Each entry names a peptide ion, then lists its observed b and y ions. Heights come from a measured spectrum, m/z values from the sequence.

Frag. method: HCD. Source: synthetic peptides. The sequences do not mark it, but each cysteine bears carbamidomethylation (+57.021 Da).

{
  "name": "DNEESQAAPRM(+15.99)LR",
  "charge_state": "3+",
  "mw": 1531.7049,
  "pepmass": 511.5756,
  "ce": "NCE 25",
  "moz": [230.08, 344.70, 359.12, 380.22, 415.74, 479.77, 523.28, 587.80, 652.32, 709.35],
  "I": [23, 8, 7, 13, 16, 17, 100, 64, 81, 1],
  "annotation": ["b2", "y5++", "b3", "y6++", "y7++", "y8++", "y9++", "y10++", "y11++", "y12++"]
}

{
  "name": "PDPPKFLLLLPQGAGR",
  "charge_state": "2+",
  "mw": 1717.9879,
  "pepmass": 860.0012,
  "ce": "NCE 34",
  "moz": [175.12, 213.09, 310.14, 360.20, 585.31, 656.91, 682.36, 698.39, 705.43, 753.96, 795.44, 811.48, 924.56, 1037.65, 1184.71, 1312.81, 1409.86, 1506.92],
  "I": [4, 11, 3, 1, 32, 4, 2, 18, 8, 100, 1, 23, 24, 20, 25, 9, 13, 3],
  "annotation": ["y1", "b2", "b3", "y4", "y6", "y12++", "b6", "y7", "y13++", "y14++", "b7", "y8", "y9", "y10", "y11", "y12", "y13", "y14"]
}

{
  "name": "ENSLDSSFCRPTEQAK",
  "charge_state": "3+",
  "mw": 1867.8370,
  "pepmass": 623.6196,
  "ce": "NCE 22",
  "moz": [244.09, 331.12, 415.23, 495.25, 568.78, 612.30, 655.81, 673.35, 713.33, 769.87, 813.38, 870.40],
  "I": [6, 3, 3, 4, 7, 28, 51, 3, 100, 24, 31, 2],
  "annotation": ["b2", "b3", "y7++", "y8++", "y9++", "y10++", "y11++", "y6", "y12++", "y13++", "y14++", "y15++"]
}

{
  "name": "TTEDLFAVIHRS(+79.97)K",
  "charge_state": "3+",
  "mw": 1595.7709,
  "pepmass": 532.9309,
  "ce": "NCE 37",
  "moz": [147.11, 203.10, 445.73, 470.21, 519.27, 575.81, 607.27, 633.32, 720.36, 819.42, 890.46, 1037.53],
  "I": [33, 100, 9, 13, 22, 16, 34, 12, 55, 24, 47, 18],
  "annotation": ["y1", "b2", "y7++", "y3", "y8++", "y9++", "y4", "y10++", "y5", "y6", "y7", "y8"]
}

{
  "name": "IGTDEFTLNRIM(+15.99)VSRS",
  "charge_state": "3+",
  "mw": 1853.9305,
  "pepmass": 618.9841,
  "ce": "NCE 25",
  "moz": [171.11, 272.16, 387.19, 489.76, 516.23, 546.30, 595.29, 596.83, 670.36, 734.88, 792.40, 842.92, 871.43, 877.43],
  "I": [23, 7, 7, 14, 2, 16, 7, 41, 50, 36, 34, 39, 100, 2],
  "annotation": ["b2", "b3", "b4", "y8++", "b5", "y9++", "y5", "y10++", "y11++", "y12++", "y13++", "y14++", "y15++", "b8"]
}

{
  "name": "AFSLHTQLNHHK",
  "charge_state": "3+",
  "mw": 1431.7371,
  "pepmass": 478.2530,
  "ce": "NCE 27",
  "moz": [147.11, 219.11, 284.17, 306.14, 421.23, 439.24, 507.77, 535.27, 564.31, 607.82, 648.36, 681.36, 776.42, 877.46],
  "I": [4, 13, 6, 3, 3, 4, 21, 5, 7, 100, 3, 26, 3, 10],
  "annotation": ["y1", "b2", "y2", "b3", "y3", "y7++", "y8++", "y4", "y9++", "y10++", "y5", "y11++", "y6", "y7"]
}

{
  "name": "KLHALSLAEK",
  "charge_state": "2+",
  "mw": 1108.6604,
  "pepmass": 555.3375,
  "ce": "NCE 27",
  "moz": [147.11, 242.19, 276.16, 347.19, 379.25, 417.76, 434.75, 450.28, 460.28, 482.28, 491.29, 547.31, 563.37, 650.40, 660.39, 731.43, 763.48, 834.52, 868.49, 963.56, 981.57],
  "I": [14, 11, 7, 5, 13, 3, 100, 6, 2, 7, 25, 18, 5, 2, 12, 28, 3, 8, 31, 11, 13],
  "annotation": ["y1", "b2", "y2", "y3", "b3", "b8++", "y8++", "b4", "y4", "b9++", "y9++", "y5", "b5", "b6", "y6", "y7", "b7", "b8", "y8", "b9", "y9"]
}

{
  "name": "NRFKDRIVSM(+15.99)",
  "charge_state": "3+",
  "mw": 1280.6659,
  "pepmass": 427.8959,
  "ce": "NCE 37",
  "moz": [166.05, 253.09, 271.15, 331.17, 409.23, 418.22, 465.77, 515.30, 546.31, 558.82, 661.34],
  "I": [33, 11, 11, 1, 100, 4, 35, 26, 3, 7, 16],
  "annotation": ["y1", "y2", "b2", "b5++", "b6++", "b3", "b7++", "b8++", "b4", "b9++", "b5"]
}